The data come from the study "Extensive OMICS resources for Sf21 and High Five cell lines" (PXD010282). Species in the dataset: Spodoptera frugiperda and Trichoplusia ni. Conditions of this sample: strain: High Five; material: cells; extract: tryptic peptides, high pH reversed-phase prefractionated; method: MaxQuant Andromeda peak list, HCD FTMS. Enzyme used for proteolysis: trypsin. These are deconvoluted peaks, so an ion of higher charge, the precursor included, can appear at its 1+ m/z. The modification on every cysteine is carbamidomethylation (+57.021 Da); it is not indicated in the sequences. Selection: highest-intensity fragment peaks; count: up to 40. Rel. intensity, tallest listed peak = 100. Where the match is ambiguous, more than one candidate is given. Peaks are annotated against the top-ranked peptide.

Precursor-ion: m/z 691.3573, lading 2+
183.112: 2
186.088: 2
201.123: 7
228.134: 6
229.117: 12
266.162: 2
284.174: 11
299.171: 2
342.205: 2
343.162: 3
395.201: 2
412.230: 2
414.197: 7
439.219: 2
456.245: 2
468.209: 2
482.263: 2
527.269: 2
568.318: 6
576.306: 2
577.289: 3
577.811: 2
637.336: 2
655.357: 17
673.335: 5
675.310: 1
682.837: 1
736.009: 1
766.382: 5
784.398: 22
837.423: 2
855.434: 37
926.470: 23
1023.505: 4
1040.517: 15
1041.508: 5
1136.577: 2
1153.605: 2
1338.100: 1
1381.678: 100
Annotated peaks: internal-NA 186.088, a2 201.123, internal-LN 228.134, b2 229.117, y2-H2O 266.162, y2 284.174, internal-LNA 299.171, b3 342.205, internal-DLN 343.162, y3-NH3 395.201, y3 412.230, internal-DLNA 414.197, b4-NH3 439.219, b4 456.245, y5 568.318, y6-H2O 637.336, y6 655.357, prec-NH3 2+ 682.837, y7-H2O 766.382, y7 784.398, y8-H2O 837.423, y8 855.434, y9 926.470, y10-NH3 1023.505, y10 1040.517, y11-NH3 1136.577, y11 1153.605
Likeliest peptide: LDLNAAESGVQHK
Estimated confidence: secure
Modifications: none; Formula: C58H96N18O21; Theoretical neutral mass: 1380.6997 Da; Matched intensity: 61%; Bonds covered: 9 of 12; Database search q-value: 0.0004; Observed mass: 1380.700 Da